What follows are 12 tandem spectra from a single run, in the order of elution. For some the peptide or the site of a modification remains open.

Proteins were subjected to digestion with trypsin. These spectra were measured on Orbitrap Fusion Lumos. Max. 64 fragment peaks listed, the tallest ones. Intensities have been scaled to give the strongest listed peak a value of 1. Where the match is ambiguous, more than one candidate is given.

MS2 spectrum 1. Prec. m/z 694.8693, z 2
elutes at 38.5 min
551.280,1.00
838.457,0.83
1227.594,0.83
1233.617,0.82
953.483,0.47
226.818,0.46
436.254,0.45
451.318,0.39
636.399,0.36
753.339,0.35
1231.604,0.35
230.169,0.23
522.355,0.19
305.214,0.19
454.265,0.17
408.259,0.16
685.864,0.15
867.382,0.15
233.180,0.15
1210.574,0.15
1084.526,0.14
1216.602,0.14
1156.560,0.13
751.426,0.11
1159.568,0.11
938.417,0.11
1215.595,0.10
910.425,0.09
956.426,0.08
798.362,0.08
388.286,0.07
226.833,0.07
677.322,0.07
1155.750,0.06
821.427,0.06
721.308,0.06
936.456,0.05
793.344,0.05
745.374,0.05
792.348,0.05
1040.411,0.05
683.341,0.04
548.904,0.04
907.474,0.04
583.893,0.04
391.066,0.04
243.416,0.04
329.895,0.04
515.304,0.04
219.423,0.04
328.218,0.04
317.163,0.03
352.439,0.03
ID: [TMTpro]-MN[Deamidated]SDNAK[TMTpro]
Estimated probability: 99%
Modifications: a TMTpro tag on the N-terminus, deamidation on N2 and a TMTpro tag on K7; Precursor error: -1.6 ppm
Annotated peaks: 305.21 cleaved tag; 408.26 a1; 436.25 b1; 451.32 y1; 522.36 y2; 551.28 b2; 636.40 y3; 685.86 parent-H2O²⁺; 751.43 y4; 753.34 b4; 821.43 y5-NH3; 838.46 y5; 867.38 b5; 910.43 a6; 936.46 y6-NH3; 938.42 b6; 953.48 y6

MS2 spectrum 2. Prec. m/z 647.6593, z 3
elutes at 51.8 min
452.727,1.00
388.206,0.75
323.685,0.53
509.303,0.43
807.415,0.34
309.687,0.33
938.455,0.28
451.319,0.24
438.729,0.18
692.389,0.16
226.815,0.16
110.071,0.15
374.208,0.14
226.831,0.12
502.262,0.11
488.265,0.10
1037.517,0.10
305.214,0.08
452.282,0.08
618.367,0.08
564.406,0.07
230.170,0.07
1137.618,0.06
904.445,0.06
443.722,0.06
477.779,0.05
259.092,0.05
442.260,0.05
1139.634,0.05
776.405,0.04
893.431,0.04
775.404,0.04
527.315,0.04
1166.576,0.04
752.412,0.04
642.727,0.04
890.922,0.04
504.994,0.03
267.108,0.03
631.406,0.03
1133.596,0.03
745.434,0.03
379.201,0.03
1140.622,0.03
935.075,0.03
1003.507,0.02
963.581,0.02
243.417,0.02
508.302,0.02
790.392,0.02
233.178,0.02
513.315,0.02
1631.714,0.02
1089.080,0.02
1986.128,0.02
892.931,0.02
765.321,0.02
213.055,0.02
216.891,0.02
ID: [TMTpro]-FGHEEVMDD[Dehydrated]GSK[TMTpro]
Estimated probability: 55%
Alternatives: [TMTpro]-FGHEEVMDDGS[Dehydrated]K[TMTpro] - 30%
Protein: Cytochrome c oxidase subunit 2 (ctaC, Q6MR15)
Annotated peaks (first sequence): 110.07 immonium H; 259.09 internal-EE; 267.11 internal-HE; 305.21 cleaved tag; 323.69 b3²⁺; 379.20 b4-H2O²⁺; 388.21 b4²⁺; 443.72 b5-H2O²⁺; 451.32 y1; 452.28 b1; 452.73 b5²⁺; 502.26 b6²⁺; 509.30 b2; 618.37 a3; 692.39 y4; 775.40 b4; 790.39 y5-NH3; 807.42 y5; 904.45 b5; 938.46 y6; 1003.51 b6; 1037.52 y7; 1166.58 y8

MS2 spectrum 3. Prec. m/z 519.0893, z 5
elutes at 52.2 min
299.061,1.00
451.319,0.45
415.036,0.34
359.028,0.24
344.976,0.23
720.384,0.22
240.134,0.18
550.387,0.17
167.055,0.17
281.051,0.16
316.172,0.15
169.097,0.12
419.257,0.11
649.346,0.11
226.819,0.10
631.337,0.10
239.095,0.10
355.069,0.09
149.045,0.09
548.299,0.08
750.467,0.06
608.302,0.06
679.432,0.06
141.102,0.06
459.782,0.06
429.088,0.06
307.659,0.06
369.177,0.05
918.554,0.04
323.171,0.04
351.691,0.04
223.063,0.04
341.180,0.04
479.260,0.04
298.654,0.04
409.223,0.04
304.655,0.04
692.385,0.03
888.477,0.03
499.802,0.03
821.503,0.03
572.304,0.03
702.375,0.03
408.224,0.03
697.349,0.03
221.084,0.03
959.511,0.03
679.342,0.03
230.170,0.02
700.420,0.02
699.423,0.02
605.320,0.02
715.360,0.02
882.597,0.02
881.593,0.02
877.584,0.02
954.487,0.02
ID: [TMTpro]-NETAPAATTTTAPAAPAAEVK[TMTpro]
Estimated probability: 99%
Modifications: a TMTpro tag on the N-terminus and a TMTpro tag on K21; Precursor error: +0.1 ppm; Protein: Uncharacterized protein (Bd2577, Q6MK36)
Annotated peaks: 240.13 internal-APA; 341.18 internal-TAPA; 369.18 internal-PAAE; 408.22 internal-PAAPA; 419.26 b1; 451.32 y1; 459.78 y6²⁺; 479.26 internal-PAAPAA; 548.30 b2; 550.39 y2; 631.34 b3-H2O; 649.35 b3; 679.43 y3; 692.39 a4; 702.38 b4-H2O; 720.38 b4; 750.47 y4; 821.50 y5; 888.48 b6; 918.55 y6; 959.51 b7

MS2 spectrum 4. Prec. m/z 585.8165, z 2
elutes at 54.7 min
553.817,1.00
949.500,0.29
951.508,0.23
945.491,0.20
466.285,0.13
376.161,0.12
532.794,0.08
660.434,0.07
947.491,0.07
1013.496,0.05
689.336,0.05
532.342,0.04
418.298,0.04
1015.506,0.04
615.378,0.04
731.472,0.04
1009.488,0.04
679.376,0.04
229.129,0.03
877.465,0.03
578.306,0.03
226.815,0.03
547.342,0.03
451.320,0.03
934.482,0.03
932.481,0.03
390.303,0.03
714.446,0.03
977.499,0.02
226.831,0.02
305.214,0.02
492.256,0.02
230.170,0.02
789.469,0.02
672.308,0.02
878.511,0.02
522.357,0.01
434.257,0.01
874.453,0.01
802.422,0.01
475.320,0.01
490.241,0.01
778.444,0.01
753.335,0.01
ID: [TMTpro]-LGGM[Oxidation]VW[Dioxidation]R
Estimated probability: 40%
Annotated peaks: 305.21 cleaved tag; 376.16 y2-NH3; 390.30 a1; 418.30 b1; 475.32 b2; 492.26 y3; 532.34 b3; 553.82 parent-CH4SO²⁺; 615.38 b4-CH4SO; 679.38 b4; 689.34 y6-CH4SO; 714.45 b5-CH4SO; 753.34 y6; 778.44 b5

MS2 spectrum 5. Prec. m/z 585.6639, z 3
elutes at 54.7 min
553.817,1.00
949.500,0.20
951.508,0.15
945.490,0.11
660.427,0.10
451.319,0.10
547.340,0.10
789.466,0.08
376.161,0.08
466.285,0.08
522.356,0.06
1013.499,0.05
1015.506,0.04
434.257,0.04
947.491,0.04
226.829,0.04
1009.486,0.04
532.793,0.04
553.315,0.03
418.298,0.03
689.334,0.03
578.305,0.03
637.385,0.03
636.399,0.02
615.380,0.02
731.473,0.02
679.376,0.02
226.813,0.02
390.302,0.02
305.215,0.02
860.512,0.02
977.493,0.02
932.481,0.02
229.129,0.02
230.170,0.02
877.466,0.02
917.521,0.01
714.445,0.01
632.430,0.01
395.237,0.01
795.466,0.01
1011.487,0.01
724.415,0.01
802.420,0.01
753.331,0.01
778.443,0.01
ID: [TMTpro]-ELIEAGNSN[Deamidated]AK[TMTpro]
Estimated probability: 90%
Alternatives: [TMTpro]-ELIEAGN[Deamidated]SNAK[TMTpro] - 5%
Modifications: a TMTpro tag on the N-terminus, deamidation on N9 and a TMTpro tag on K11; Precursor error: -0.5 ppm; Protein: Pyruvate kinase (pykA, Q6MLB5)
Annotated peaks (first sequence): 305.22 cleaved tag; 434.26 b1; 451.32 y1; 522.36 y2; 547.34 b2; 632.43 a3; 637.39 y3; 660.43 b3; 724.42 y4; 789.47 b4; 860.51 b5; 877.47 y6-H2O; 917.52 b6

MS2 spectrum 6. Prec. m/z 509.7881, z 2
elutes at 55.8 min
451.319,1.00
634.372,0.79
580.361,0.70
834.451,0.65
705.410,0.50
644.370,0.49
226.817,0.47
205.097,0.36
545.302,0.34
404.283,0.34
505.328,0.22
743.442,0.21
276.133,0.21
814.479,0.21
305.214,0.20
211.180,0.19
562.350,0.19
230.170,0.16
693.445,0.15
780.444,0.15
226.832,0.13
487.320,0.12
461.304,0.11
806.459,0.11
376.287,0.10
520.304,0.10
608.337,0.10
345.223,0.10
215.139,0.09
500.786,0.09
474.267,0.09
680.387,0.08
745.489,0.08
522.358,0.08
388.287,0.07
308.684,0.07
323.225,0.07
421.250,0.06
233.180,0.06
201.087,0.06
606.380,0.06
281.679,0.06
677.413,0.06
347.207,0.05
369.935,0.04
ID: GFAVVAEAVR
Estimated probability: 99%
Modifications: none; Precursor error: +0.9 ppm
Annotated peaks: 205.10 b2; 276.13 b3; 345.22 y3; 474.27 b5; 500.79 parent-H2O²⁺; 545.30 b6; 644.37 y6; 743.44 y7; 814.48 y8

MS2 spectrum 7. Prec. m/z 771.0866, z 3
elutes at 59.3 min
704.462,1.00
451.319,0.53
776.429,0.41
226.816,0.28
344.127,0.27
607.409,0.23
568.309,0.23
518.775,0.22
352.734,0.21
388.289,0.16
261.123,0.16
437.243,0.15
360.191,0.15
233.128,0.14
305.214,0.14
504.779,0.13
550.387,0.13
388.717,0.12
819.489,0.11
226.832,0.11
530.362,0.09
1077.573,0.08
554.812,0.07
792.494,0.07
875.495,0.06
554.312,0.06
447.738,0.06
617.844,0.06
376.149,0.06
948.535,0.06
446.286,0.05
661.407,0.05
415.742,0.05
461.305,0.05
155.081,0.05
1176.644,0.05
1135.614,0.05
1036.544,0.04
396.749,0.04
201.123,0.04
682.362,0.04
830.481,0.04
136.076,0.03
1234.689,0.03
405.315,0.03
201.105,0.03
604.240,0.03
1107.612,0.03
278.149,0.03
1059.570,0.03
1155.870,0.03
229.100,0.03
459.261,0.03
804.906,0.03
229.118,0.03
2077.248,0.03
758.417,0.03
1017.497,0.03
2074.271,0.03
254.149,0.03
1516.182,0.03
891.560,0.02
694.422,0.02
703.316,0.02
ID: K[TMTpro]PMDPYVVEEDPGVK[TMTpro]
Estimated probability: 90%
Alternatives: [TMTpro]-KPMDPYVVEEDPGVK[TMTpro] - 10%
Modifications: a TMTpro tag on K1 and a TMTpro tag on K15; Precursor error: -2.0 ppm
Annotated peaks (first sequence): 136.08 immonium Y; 155.08 internal-PG; 201.11 internal-PM-CO; 201.12 internal-VE-CO; 229.10 internal-PM; 229.12 internal-VE; 233.13 internal-PY-CO; 254.15 internal-PGV; 261.12 internal-PY; 305.21 cleaved tag; 344.13 internal-PMD; 352.73 y4²⁺; 360.19 internal-PYV; 376.15 internal-DPY; 388.72 b4²⁺; 405.32 a1; 437.24 b5²⁺; 451.32 y1; 459.26 internal-PYVV; 518.78 b6²⁺; 530.36 b2; 550.39 y2; 568.31 b7²⁺; 604.24 internal-PMDPY; 607.41 y3; 617.84 b8²⁺; 661.41 b3; 682.36 b9²⁺; 704.46 y4; 758.42 b4-H2O; 776.43 b4; 819.49 y5; 948.54 y6; 1036.54 b6; 1059.57 y7-H2O; 1077.57 y7; 1107.61 a7; 1135.61 b7; 1176.64 y8; 1234.69 b8

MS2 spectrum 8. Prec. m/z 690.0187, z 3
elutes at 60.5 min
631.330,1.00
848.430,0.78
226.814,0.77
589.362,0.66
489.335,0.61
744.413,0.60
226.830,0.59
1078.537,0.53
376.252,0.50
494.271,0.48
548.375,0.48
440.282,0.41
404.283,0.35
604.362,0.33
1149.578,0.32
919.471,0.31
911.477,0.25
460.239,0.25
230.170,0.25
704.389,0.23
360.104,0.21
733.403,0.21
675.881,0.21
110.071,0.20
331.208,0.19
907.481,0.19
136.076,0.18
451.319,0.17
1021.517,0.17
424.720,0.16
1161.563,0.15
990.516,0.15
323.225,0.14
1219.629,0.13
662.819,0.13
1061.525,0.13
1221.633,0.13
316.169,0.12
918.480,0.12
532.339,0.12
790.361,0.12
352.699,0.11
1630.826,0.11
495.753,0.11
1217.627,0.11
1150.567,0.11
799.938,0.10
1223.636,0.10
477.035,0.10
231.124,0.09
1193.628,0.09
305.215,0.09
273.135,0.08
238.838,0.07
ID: [TMTpro]-AIN[Deamidated]EDAAGNYIHYGVR
Estimated probability: 99%
Modifications: a TMTpro tag on the N-terminus and deamidation on N3; Precursor error: -0.2 ppm
Annotated peaks: 110.07 immonium H; 136.08 immonium Y; 305.22 cleaved tag; 316.17 y5²⁺; 331.21 y3; 360.10 internal-N[Deamidated]ED; 376.25 b1; 489.34 b2; 494.27 y4; 604.36 b3; 631.33 y5; 733.40 b4; 744.41 y6; 790.36 y14²⁺; 848.43 b5; 907.48 y7; 919.47 b6; 990.52 b7; 1021.52 y8; 1061.53 y9-NH3; 1078.54 y9; 1149.58 y10; 1161.56 b9

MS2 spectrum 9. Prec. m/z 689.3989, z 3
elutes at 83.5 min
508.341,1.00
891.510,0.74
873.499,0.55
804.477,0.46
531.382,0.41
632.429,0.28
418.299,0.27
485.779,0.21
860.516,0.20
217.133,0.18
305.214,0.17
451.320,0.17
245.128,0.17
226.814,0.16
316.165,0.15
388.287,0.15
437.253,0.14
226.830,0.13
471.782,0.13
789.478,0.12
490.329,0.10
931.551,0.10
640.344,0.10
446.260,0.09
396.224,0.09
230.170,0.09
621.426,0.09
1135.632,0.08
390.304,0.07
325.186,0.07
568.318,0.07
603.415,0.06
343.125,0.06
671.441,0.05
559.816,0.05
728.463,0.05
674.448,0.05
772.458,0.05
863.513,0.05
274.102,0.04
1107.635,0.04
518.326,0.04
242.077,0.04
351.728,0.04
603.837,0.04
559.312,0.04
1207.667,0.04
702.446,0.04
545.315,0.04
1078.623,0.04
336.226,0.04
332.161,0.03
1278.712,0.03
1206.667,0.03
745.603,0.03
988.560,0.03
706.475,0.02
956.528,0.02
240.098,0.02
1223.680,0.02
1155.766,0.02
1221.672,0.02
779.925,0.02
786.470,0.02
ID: [TMTpro]-LLTGDSPFAAN[Ammonia-loss]ALGK[TMTpro]
Estimated probability: 75%
Annotated peaks: 217.13 internal-PF-CO; 240.10 internal-AAN[Ammonia-loss]; 245.13 internal-PF; 274.10 internal-TGD; 305.21 cleaved tag; 316.17 internal-PFA; 332.16 internal-SPF; 390.30 a1; 418.30 b1; 451.32 y1; 490.33 y2-H2O; 508.34 y2; 531.38 b2; 603.42 y3-H2O; 621.43 y3; 632.43 b3; 671.44 b4-H2O; 674.45 y4-H2O; 772.46 y5-NH3; 786.47 b5-H2O; 789.48 y5; 804.48 b5; 860.52 y6; 863.51 a6; 873.50 b6-H2O; 891.51 b6; 931.55 y7; 988.56 b7; 1078.62 y8; 1107.64 a8; 1135.63 b8; 1206.67 b9; 1207.67 b9 M+1

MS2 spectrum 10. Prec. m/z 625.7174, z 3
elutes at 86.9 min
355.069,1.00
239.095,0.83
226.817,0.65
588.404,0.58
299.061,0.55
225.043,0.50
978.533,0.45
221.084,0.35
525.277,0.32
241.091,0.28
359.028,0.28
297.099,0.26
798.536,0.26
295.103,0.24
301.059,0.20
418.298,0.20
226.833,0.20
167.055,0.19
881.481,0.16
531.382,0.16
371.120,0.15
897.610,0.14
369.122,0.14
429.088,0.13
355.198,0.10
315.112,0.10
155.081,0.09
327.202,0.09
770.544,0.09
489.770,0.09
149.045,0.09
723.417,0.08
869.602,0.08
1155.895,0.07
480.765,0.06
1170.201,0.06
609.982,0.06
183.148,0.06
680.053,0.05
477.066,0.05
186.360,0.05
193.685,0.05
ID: [TMTpro]-LLGPIVPGTVVPN[Ammonia-loss]GVR
Estimated probability: 70%
Annotated peaks: 355.20 internal-VPGT; 418.30 b1; 480.77 y10-H2O²⁺; 489.77 y10²⁺; 525.28 y5; 531.38 b2; 588.40 b3; 723.42 y7; 770.54 a5; 798.54 b5; 881.48 y9; 897.61 b6; 978.53 y10

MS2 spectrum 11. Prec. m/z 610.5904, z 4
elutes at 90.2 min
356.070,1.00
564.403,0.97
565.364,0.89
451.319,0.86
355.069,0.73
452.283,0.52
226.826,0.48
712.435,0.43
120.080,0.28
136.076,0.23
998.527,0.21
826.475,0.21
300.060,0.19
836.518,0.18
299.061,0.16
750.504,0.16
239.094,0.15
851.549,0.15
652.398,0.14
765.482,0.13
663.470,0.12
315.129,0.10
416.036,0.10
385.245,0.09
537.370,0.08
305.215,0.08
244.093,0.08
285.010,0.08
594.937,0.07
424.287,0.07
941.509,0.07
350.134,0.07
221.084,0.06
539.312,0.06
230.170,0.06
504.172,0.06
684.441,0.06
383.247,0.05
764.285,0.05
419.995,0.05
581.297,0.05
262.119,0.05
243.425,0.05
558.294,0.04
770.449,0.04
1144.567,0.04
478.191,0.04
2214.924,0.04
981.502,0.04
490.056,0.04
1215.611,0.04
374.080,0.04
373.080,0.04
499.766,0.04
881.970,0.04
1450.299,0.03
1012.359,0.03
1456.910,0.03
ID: [TMTpro]-FLFNN[Deamidated]GYADQITSVLK[TMTpro]
Estimated probability: 90%
Modifications: a TMTpro tag on the N-terminus, deamidation on N5 and a TMTpro tag on K16; Precursor error: -0.7 ppm
Annotated peaks: 120.08 immonium F; 136.08 immonium Y; 244.09 internal-DQ; 262.12 internal-FN; 305.22 cleaved tag; 315.13 internal-ADQ; 350.13 internal-YAD; 424.29 a1; 451.32 y1; 452.28 b1; 478.19 internal-YADQ; 537.37 a2; 564.40 y2; 565.36 b2; 663.47 y3; 684.44 a3; 712.44 b3; 750.50 y4; 826.48 b4; 851.55 y5; 941.51 b5; 981.50 b6-NH3; 998.53 b6; 1144.57 b7-NH3; 1215.61 b8-NH3

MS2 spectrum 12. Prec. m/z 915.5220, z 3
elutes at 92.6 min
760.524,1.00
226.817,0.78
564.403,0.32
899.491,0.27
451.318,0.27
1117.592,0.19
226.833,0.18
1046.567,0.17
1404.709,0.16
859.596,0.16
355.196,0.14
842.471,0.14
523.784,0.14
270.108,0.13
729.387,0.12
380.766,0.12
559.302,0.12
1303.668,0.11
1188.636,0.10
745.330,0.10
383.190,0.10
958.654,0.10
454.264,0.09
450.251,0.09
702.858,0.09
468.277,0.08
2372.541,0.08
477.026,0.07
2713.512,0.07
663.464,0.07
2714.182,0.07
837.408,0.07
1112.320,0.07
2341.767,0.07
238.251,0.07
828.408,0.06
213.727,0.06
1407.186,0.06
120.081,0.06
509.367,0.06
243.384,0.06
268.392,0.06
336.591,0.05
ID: [TMTpro]-YFNLGFAADTPN[Deamidated]GLVVPVIK[TMTpro]
Estimated probability: 90%
Modifications: a TMTpro tag on the N-terminus, deamidation on N12 and a TMTpro tag on K20; Precursor error: -0.2 ppm; Protein: Dihydrolipoamide acetyltransferase component of pyruvate dehydrogenase complex (pdhC, Q6MPR6)
Annotated peaks: 120.08 immonium F; 270.11 internal-PN[Deamidated]G; 380.77 y4²⁺; 383.19 internal-PN[Deamidated]GL; 451.32 y1; 468.28 b1; 564.40 y2; 729.39 b3; 760.52 y4; 842.47 b4; 859.60 y5; 899.49 b5; 958.65 y6; 1046.57 b6; 1117.59 b7; 1188.64 b8; 1303.67 b9; 1404.71 b10